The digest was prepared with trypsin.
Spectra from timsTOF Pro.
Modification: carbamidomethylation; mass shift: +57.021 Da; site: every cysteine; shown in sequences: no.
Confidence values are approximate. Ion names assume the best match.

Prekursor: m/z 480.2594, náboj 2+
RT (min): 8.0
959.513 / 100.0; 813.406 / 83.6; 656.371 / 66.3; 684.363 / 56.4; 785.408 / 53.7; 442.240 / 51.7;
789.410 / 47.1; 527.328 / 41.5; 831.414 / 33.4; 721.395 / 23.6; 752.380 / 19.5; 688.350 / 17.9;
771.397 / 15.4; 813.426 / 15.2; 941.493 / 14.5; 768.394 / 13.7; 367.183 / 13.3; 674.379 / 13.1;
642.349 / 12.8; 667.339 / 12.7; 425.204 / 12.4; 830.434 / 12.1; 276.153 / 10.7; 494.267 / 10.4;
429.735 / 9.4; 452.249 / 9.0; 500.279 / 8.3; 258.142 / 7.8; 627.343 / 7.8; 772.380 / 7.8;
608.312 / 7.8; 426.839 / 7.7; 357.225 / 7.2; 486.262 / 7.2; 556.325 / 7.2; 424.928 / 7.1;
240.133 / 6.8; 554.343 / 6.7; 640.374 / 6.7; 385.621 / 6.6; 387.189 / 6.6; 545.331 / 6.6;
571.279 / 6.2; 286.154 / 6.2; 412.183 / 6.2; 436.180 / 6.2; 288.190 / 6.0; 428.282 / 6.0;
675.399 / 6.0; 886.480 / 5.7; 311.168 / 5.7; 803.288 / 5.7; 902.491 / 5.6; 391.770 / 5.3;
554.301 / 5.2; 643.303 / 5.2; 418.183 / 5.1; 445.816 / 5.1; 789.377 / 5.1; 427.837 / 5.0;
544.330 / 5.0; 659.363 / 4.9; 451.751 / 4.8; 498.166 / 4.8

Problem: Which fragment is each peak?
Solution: 959.51 precursor, 813.41 b7, 656.37 y5-H2O, 684.36 b6, 785.41 a7, 442.24 b4, 789.41 y6, 771.40 y6-H2O, 674.38 y5, 667.34 b6-NH3, 276.15 y2, 258.14 a3, 772.38 y6-NH3, 387.19 y3-H2O, 902.49 y7, 451.75 y7²⁺

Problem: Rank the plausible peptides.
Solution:
  GLDRIEEK: 0.99